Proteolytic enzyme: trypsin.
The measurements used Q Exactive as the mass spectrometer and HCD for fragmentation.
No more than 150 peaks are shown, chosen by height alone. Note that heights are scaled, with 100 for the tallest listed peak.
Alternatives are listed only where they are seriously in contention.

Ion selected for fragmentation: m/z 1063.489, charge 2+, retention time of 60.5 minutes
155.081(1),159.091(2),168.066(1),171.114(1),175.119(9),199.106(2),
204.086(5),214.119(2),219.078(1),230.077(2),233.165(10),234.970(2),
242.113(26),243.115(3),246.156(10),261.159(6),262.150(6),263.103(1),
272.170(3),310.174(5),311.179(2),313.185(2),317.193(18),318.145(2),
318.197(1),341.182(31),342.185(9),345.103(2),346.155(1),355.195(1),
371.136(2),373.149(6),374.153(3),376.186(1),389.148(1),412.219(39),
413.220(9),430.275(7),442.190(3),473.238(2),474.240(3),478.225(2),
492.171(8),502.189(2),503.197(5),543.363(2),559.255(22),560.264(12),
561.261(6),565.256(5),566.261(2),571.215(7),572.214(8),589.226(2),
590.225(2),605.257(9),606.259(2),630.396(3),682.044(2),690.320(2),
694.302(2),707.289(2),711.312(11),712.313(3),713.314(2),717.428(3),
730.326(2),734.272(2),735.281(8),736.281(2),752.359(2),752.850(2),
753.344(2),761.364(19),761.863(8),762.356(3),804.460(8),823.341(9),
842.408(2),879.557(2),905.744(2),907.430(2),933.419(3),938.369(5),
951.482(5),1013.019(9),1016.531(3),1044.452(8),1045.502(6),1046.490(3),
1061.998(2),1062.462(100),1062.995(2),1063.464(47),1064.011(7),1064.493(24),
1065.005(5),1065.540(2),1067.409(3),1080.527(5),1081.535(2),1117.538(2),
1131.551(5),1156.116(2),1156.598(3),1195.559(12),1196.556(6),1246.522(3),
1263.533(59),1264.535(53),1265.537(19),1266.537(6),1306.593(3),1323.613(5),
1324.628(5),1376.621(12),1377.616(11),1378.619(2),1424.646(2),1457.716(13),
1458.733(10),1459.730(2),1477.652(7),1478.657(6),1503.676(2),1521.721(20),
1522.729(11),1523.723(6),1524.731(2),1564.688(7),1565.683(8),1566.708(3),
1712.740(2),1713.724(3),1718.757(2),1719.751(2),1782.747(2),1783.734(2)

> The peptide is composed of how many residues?
Its length is 19 residues.

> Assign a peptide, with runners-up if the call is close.
IFDNDPTQDEM[Oxidation]SSSLLAAR
How sure: near certain, 99%
Other candidates: none in contention

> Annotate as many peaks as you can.
- y1, 175.12
- a2, 233.17
- y2, 246.16
- b2, 261.16
- y3, 317.19
- y3 13C, 318.20
- internal DND, 345.10
- b3, 376.19
- y4, 430.28
- internal DPTQ, 442.19
- internal FDND, 492.17
- y5, 543.36
- b5, 605.26
- b5 13C, 606.26
- y6, 630.40
- y7, 717.43
- y14-H2O²⁺, 752.36
- y14-NH3²⁺, 752.85
- y14²⁺, 761.36
- y14²⁺ 13C, 761.86
- y8, 804.46
- y17²⁺, 933.42
- y9, 951.48
- y10-CH4SO, 1016.53
- y10, 1080.53
- y10 13C, 1081.54
- y11, 1195.56
- y11 13C, 1196.56
- y12-NH3, 1306.59
- y12, 1323.61
- y13, 1424.65
- y14-CH4SO, 1457.72
- y14, 1521.72
- y14 13C, 1522.73
- y14 13C2, 1523.72
- y14 13C3, 1524.73